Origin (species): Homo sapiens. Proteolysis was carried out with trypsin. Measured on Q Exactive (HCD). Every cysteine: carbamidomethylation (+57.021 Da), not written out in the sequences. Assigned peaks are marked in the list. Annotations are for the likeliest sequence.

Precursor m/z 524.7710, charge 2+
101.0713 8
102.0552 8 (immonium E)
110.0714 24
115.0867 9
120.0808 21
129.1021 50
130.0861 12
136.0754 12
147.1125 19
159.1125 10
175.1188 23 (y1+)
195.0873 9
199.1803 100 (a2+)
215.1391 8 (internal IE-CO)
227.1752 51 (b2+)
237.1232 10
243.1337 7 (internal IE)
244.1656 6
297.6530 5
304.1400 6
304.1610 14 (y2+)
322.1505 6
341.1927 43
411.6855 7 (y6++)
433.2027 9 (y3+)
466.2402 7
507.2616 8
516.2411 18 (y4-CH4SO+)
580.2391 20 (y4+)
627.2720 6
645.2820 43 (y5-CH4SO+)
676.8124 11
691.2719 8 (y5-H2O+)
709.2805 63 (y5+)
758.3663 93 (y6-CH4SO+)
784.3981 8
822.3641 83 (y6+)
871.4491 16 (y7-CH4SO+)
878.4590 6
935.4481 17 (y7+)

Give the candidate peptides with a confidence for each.
LLIEM(+15.99)EQ(+0.98)R (high)

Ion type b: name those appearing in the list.
b2.

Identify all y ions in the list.
y1, y2, y3, y4, y5, y6 and y7.

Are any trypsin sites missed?
Zero missed sites.